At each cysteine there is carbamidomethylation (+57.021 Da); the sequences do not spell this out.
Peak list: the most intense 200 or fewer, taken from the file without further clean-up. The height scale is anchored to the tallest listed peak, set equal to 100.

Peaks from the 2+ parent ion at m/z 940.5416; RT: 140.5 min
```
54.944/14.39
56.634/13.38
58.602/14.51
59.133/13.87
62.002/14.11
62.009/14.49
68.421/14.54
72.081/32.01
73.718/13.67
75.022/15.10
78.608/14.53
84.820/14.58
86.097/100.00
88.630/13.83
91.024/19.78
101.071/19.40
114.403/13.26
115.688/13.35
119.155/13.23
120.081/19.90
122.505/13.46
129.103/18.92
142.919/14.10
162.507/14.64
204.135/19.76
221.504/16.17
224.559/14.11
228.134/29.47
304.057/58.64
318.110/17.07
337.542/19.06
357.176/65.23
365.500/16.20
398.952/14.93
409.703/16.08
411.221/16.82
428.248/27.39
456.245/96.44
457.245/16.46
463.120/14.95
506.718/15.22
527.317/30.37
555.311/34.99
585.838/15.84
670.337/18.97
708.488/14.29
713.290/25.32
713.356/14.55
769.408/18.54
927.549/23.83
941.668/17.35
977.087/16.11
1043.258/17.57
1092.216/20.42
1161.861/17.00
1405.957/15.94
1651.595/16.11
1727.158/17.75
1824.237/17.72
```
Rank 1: GGLEVVDVAIPISAVLAEK
Certainty: 90%
Modified residues: none; Monoisotopic mass: 1879.0666 Da; Precursor error: +1.1 ppm; Backbone bonds with an ion: 7 of 18; Source protein: FACT complex subunit (CNAG_01726, J9VUL6); Position in protein: 155-173; Species: Cryptococcus neoformans; Measured neutral mass: 1879.069 Da
Labelled peaks: y9 = 927.549 | b3 = 228.134 | b4 = 357.176 | b5 = 456.245 | b6 = 555.311 | b7 = 670.337 | b8 = 769.408 | y1-H2O = 129.103 | a5 = 428.248 | a6 = 527.317 | Imm-V = 72.081 | Imm-L/I = 86.097 | b5 isotope = 457.245

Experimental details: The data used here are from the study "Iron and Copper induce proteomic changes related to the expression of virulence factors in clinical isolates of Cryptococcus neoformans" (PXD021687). The sample material stems from Cryptococcus neoformans VNI. Recorded for this sample: strain: clinical isolate 2807 (VNI); material: cytoplasmic protein extract of yeast cells; medium: minimal medium. Protease used: trypsin. Spectrometer: Q Exactive HF.